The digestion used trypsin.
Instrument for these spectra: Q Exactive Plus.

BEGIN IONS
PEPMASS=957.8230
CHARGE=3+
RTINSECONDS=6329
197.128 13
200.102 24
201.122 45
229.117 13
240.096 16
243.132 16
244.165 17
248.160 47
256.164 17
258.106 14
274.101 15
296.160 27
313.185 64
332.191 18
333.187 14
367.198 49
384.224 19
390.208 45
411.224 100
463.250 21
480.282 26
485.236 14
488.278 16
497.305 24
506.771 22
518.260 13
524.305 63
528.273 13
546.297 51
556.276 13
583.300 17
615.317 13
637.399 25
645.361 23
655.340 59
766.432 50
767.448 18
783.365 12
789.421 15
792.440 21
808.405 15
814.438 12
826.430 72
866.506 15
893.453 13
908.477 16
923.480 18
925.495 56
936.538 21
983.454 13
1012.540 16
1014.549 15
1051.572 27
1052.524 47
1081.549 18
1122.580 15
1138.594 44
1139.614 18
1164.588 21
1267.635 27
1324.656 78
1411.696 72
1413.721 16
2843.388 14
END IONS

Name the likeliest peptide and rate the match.
QALAIAEEVSSTFLSGESDAVELLYTK
Probability: 0.99

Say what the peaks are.
200.102 b_2, 201.122 LS internal, 229.117 EV internal, 243.132 EL internal, 248.160 y_2, 256.164 ALA internal, 274.101 SGE internal, 296.160 b_3-NH3, 313.185 b_3, 367.198 b_4-NH3, 384.224 b_4, 411.224 y_3, 480.282 b_5-NH3, 497.305 b_5, 524.305 y_4, 637.399 y_5, 766.432 y_6, 808.405 b_8-H2O, 826.430 b_8, 908.477 b_9-NH3, 925.495 b_9, 936.538 y_8, 1012.540 b_10, 1051.572 y_9, 1081.549 b_11-H2O, 1138.594 y_10, 1267.635 y_11, 1324.656 y_12, 1411.696 y_13

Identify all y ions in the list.
y2, y3, y4, y5, y6, y8, y9, y10, y11, y12 and y13.

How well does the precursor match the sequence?
+1.2 ppm, based on a calculated m/z of 957.8218.

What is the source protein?
ATP synthase gamma chain, chloroplastic (ATPC, Q41075), residues 204 to 230.